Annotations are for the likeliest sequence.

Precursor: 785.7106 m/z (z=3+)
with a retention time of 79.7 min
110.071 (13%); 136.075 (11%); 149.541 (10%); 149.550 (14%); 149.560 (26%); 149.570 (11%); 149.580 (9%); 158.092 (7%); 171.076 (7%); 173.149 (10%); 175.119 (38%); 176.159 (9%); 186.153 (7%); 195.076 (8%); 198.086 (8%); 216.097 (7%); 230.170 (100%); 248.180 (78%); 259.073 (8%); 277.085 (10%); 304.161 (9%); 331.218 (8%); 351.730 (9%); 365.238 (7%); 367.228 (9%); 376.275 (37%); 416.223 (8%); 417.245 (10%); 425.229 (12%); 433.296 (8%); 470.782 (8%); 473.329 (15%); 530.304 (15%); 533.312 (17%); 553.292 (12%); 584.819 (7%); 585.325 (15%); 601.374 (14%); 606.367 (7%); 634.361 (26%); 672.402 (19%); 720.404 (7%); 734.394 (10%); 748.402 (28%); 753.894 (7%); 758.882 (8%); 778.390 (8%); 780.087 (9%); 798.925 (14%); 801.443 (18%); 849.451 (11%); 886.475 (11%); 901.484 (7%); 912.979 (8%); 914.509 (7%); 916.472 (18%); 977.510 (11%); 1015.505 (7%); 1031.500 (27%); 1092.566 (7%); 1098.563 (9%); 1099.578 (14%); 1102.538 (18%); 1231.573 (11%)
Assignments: {"y1+ +R": 175.119, "y2+ +E": 304.161, "y3+ +L": 417.245, "y6+ +AAL": 672.402, "y7+ +E": 801.443, "y8+ +D": 916.472, "y9+ +D": 1031.500, "y10+ +A": 1102.538, "y11+ +E": 1231.573, "b1+ +(+229.16)-T": 331.218, "b3+ +TT": 533.312, "b4+ +T": 634.361, "b5+ +N": 748.402, "b6+ +T": 849.451, "b7+ +Q": 977.510, "y1-NH3+": 158.092, "a4+": 606.367, "a5+": 720.404, "whole tag": 230.170}
Top candidate: (+229.16)-TTTTNTQM(+15.99)EADDEAALLER
Assignment confidence: near certain
Other candidates: none
Modified residues: a TMT 6/10/11-plex tag on the N-terminus and oxidation on M8
Chemical formula: C92[13C]4H160N25[15N]O40S
Calculated mass: 2354.1110 Da
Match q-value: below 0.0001
Neutral mass: 2354.110 Da
Residues the ladder does not order: A14-L16

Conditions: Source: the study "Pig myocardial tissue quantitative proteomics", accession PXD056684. The analysed material came from Sus scrofa domesticus. The sample: strain: Large White; material: myocardial tissue. Digestion was done with trypsin. Fragmentation: HCD; instrument: Orbitrap Fusion.